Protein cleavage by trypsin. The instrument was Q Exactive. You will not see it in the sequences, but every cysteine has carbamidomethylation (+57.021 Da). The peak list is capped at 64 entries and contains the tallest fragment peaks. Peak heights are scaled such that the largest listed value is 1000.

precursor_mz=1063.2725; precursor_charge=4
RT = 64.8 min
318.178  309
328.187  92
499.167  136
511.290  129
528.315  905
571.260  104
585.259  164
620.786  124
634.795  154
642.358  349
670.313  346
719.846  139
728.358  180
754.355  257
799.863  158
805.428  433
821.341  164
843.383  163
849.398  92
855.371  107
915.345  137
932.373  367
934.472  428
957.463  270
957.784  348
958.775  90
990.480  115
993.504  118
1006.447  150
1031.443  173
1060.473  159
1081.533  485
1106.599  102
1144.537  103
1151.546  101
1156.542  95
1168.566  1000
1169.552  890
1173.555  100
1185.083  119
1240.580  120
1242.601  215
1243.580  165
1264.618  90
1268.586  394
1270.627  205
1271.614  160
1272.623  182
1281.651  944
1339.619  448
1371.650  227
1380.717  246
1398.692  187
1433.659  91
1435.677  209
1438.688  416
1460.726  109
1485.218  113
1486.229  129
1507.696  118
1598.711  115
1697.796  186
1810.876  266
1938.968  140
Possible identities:
1) LVDERN[+0.9840]DYYVAVCVLKPGFEN[+0.9840]GSNQVLSFEYNPIGNK (0.90)
2) LVDERN[+0.9840]DYYVAVCVLKPGFENGSN[+0.9840]QVLSFEYNPIGNK (0.05)
Same sequence; the site is what is uncertain.
Matched intensity: 67%; Precursor neutral mass: 4249.061 Da; Residues the ladder does not order: L1-D3, E4-N6, P17-E20, G22-N24, P33-I34, G35-K37
Interpreted peaks for the first candidate:
y3: 318.178
b3: 328.187
y5-NH3: 511.290
y5: 528.315
b9++: 585.259
b10++: 634.795
y6: 642.358
b11++: 670.313
b12++: 719.846
b6: 728.358
b13++: 799.863
y7: 805.428
b7: 843.383
b14++: 849.398
y8: 934.472
b26+++: 990.480
b8: 1006.447
y9: 1081.533
y10-NH3: 1151.546
y21++: 1156.542
y10: 1168.566
b20++: 1185.083
a10: 1240.580
b21++: 1242.601
y11-NH3: 1264.618
b10: 1268.586
y11: 1281.651
b11: 1339.619
b24++: 1371.650
y12: 1380.717
b25++: 1435.677
b12: 1438.688
b26++: 1485.218
b13: 1598.711
b14: 1697.796
b15: 1810.876
b16: 1938.968